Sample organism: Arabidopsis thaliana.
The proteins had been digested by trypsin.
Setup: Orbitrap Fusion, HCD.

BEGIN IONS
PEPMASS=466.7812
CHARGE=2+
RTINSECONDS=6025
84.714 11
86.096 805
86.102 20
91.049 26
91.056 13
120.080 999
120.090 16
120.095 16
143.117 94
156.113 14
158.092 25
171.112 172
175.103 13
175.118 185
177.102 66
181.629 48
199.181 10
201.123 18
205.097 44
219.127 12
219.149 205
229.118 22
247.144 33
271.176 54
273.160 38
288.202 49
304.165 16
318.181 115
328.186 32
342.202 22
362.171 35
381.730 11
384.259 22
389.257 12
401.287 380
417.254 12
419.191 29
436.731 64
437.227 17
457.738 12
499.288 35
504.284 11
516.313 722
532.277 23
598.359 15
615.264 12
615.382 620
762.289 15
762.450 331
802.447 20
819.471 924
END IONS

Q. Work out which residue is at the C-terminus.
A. That is arginine (R).

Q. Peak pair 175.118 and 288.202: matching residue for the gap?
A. The interval measures 113.084 and matches leucine or isoleucine (L/I), residue mass 113.084.

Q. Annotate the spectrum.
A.
mz,ion
175.118,y1
288.202,y2
401.287,y3
516.313,y4
615.382,y5
762.450,y6
381.730,y6++
819.471,y7
171.112,b2
318.181,b3
532.277,b5
158.092,y1-NH3
271.176,y2-NH3
384.259,y3-NH3
499.288,y4-NH3
598.359,y5-NH3
802.447,y7-NH3
143.117,a2
504.284,a5
177.102,internal GF-CO
201.123,internal DL-CO
205.097,internal GF
219.149,internal FV-CO
229.118,internal DL
247.144,internal FV
304.165,internal GFV
328.186,internal VDL
342.202,internal DLL
362.171,internal FVD
419.191,internal GFVD
86.096,immonium L/I
120.080,immonium F

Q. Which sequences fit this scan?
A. LGFVDLLR
Estimated confidence: secure, 99%

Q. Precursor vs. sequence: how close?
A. -1.3 ppm, based on a calculated m/z of 466.7818.